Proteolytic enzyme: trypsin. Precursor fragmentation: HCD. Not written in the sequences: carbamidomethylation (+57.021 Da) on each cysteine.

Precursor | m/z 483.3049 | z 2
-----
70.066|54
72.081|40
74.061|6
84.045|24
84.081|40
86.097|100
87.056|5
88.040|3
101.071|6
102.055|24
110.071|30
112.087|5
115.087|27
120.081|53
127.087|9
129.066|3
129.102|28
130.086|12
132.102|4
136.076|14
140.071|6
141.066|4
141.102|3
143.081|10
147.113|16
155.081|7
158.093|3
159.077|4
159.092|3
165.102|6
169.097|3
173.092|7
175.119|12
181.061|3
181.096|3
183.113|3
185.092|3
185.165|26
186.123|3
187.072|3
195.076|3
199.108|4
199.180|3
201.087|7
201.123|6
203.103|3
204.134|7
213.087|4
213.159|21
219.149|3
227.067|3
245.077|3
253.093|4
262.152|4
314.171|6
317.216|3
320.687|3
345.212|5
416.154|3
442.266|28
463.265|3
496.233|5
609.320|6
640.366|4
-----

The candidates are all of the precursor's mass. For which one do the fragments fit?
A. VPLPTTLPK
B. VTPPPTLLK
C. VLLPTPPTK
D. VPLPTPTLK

It is C, VLLPTPPTK. Matched b and y ions: 1 for A, 2 for B, 6 for C and 1 for D.

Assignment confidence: confident, 98%
Ion assignments: [(147.113, "y1"), (345.212, "y3"), (442.266, "y4"), (640.366, "y6"), (320.687, "y6 2+"), (213.159, "b2"), (129.102, "y1-H2O"), (130.086, "y1-NH3"), (185.165, "a2"), (181.096, "int. PT-H2O"), (199.108, "int. PT"), (70.066, "imm(P)"), (72.081, "imm(V)"), (74.061, "imm(T)"), (84.081, "imm(K-NH3)"), (86.097, "imm(L/I)")]